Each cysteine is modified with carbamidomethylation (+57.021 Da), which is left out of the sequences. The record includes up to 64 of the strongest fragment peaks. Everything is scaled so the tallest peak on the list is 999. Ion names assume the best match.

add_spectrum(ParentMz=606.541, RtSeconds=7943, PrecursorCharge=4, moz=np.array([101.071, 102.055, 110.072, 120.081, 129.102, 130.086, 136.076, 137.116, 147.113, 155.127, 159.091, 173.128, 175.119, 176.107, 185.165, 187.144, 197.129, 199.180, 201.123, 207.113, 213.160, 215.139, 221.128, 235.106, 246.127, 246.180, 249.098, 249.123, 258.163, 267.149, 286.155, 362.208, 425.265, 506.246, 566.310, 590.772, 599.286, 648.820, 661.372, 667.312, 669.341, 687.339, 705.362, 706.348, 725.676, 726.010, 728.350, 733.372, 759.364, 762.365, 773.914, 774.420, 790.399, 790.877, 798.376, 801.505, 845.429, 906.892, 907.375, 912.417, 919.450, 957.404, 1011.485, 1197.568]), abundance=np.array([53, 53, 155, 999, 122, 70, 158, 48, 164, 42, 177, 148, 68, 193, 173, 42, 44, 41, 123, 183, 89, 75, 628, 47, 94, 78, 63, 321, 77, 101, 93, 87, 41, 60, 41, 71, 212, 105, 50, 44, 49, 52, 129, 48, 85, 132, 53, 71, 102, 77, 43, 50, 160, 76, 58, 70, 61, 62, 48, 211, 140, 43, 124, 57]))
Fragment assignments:
* 147.113 = y1 +K
* 246.180 = y2 +V
* 173.128 = y3 2+ +V
* 801.505 = y7
* 687.339 = y17 3+
* 725.676 = y18 3+ +D
* 759.364 = y19 3+ +T
* 249.123 = b2 +FT
* 129.102 = y1-H2O
* 130.086 = y1-NH3
* 215.139 = y4-NH3 2+
* 221.128 = a2
* 101.071 = immonium Q
* 102.055 = immonium E
* 110.072 = immonium H
* 120.081 = immonium F
* 726.010 = y18 3+ iso1
Peptide matches:
  FTDCGHFQN[Deamidated]TEFHELITVVK | 0.50
  FTDCGHFQ[Deamidated]NTEFHELITVVK | 0.30
Protein: Serine hydrolase RBBP9 (RBBP9, O75884)
Location: 160-179
Measured neutral mass: 2422.135 Da

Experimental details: The biological material was derived from Homo sapiens. Sample conditions: material: prostate tissue, FFPE radical prostatectomy; extract: whole cell protein extract, FASP digest; method: super-SILAC spike-in, SAX fractionation, Q Exactive. The proteins had been digested by trypsin. Fragmentation method: HCD.